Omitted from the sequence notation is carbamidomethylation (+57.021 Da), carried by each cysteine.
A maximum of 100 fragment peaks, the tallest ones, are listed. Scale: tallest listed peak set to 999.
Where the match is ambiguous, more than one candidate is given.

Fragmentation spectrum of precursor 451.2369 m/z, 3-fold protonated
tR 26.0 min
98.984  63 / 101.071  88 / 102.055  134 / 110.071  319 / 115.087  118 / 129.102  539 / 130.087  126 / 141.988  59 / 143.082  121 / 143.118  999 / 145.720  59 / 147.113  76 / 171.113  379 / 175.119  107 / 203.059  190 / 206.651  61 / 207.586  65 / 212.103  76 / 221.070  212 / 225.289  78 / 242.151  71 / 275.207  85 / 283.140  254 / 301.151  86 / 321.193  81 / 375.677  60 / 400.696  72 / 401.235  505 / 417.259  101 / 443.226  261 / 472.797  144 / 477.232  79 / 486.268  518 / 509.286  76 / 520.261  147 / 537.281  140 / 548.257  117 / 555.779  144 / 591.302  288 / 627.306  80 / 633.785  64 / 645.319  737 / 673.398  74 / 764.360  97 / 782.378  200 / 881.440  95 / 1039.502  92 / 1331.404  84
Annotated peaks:
E immonium	102.055
H immonium	110.071
internal AA-CO	115.087
y1-H2O	129.102
y1-NH3	130.087
internal AA	143.082
a2	143.118
y1	147.113
b2	171.113
b3	242.151
internal AASA	301.151
y5	477.232
y11++	520.261
b12-H2O++	537.281
y6	548.257
y12++	555.779
y13++	591.302
y7-H2O	627.306
y7	645.319
y8-H2O	764.360
y8	782.378
y9	881.440
y11	1039.502
Candidate peptides:
  AVAASAVHPASEGGK	99%
Calculated mass: 1350.6892 Da
Intensity explained: 60%
Bonds covered: 9 of 14
Stretches of unproven order: A1-V2, S5-A6, S11-G14

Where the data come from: The sample material stems from Arabidopsis thaliana. Immunoprecipitation and mass spectrometry of Pol IV complexes from Arabidopsis flowers. NRPD1-3xFLAG variants (wild type, CYC to AAA, YPMF to AAAA) were expressed in nrpd1-3 mutants to test association with CLSY proteins. Non-transgenic wild type controls were used for CLSY IPs. Conditions of this sample: material: flowers, immunoprecipitated. Digest: trypsin. The instrument in this experiment was Q Exactive.